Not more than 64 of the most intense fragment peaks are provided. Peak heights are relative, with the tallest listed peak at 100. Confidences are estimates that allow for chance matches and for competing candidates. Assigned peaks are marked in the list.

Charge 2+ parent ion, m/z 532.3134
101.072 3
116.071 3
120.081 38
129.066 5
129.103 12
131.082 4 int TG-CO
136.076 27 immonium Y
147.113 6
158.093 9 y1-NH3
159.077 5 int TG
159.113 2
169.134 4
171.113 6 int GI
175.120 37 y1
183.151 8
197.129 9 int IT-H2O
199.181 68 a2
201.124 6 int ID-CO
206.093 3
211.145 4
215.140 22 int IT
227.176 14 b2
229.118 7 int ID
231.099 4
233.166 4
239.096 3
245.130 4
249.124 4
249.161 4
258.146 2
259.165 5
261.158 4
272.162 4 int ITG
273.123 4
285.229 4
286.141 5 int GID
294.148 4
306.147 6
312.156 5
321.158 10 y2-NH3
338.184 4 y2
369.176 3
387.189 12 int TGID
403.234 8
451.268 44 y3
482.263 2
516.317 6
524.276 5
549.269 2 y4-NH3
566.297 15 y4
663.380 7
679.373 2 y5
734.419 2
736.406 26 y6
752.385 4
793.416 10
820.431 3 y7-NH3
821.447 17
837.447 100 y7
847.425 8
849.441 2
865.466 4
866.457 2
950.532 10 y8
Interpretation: IITGIDLYR (99%)
Mods: none | Molecular formula: C49H82N12O14 | Error: +4.6 ppm | Explained intensity: 66% | Bond coverage: 8 of 8 | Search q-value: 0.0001 | Measured neutral mass: 1062.612 Da | Residues whose order the peaks leave open: none

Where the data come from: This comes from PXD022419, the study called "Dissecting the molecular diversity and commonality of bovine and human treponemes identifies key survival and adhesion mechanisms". Sample conditions: organism: Treponema sp. T19; material: cell pellet. The peptides come from proteins digested with trypsin. Recorded on Q Exactive.